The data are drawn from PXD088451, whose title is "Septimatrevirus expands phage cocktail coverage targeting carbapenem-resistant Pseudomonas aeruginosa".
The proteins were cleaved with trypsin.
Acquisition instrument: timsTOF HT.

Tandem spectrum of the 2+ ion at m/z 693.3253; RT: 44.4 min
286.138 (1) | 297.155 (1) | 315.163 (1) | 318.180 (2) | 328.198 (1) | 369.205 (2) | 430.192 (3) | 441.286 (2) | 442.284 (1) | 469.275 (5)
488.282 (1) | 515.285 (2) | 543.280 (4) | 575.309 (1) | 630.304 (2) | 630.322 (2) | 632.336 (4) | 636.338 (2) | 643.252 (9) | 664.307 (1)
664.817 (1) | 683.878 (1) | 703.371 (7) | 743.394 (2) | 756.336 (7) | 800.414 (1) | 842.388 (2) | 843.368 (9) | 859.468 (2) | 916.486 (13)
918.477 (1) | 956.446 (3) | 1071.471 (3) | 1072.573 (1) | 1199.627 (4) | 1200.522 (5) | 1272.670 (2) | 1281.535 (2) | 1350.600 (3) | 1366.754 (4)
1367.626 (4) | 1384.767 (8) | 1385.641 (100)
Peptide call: no confident match